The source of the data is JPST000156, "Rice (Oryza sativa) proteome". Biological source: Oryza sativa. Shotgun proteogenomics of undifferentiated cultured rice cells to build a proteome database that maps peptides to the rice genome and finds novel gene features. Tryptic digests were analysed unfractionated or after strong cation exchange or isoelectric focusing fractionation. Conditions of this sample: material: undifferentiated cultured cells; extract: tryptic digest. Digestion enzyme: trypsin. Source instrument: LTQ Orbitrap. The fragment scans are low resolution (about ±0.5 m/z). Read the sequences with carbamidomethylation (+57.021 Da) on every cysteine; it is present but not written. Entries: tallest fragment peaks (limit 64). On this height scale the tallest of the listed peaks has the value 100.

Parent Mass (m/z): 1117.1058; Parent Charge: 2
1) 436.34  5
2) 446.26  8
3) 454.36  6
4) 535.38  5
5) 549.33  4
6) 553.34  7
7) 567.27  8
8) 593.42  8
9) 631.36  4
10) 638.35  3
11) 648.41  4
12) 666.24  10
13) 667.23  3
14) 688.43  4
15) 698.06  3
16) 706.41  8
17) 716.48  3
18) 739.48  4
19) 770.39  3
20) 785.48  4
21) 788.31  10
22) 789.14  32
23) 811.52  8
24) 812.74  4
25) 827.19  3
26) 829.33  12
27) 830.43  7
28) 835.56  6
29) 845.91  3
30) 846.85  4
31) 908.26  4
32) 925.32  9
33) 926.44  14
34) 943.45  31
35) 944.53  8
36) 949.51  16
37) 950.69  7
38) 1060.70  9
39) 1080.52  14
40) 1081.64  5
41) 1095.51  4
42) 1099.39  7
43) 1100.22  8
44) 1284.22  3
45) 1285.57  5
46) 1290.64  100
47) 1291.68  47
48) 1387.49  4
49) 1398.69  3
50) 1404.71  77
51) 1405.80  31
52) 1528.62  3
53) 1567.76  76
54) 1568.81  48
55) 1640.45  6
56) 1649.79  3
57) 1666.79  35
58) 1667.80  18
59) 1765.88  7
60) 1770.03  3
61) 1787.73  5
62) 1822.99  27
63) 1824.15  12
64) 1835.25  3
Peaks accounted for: 446.26 = y4; 593.42 = y5; 706.41 = y6; 835.56 = y7; 949.51 = y8; 1080.52 = y9; 1290.64 = y11; 1404.71 = y12; 1567.76 = y13; 1666.79 = y14; 1765.88 = y15; 1822.99 = y16; 1060.70 = y19++; 567.27 = b6; 666.24 = b7; 829.33 = b8; 943.45 = b9; 1398.69 = b13; 688.43 = y6-H2O; 1649.79 = y14-NH3; 549.33 = b6-H2O; 648.41 = b7-H2O; 811.52 = b8-H2O; 926.44 = b9-NH3; 1770.03 = b16-H2O; 638.35 = a7; 667.23 = b7 isotope; 830.43 = b8 isotope; 944.53 = b9 isotope; 950.69 = y8 isotope; 1081.64 = y9 isotope; 1291.68 = y11 isotope; 1405.80 = y12 isotope; 1568.81 = y13 isotope; 1667.80 = y14 isotope; 1824.15 = y16 isotope
Sequence: IPTVGVVYNPIMNELFTAVR
Chance of being right: 99%
Molecular formula: C103H165N25O28S | Calculated mass: 2232.1977 Da | Mass error: -0.3 ppm | Share of listed intensity explained: 81% | Cleavages seen: 13 of 19 | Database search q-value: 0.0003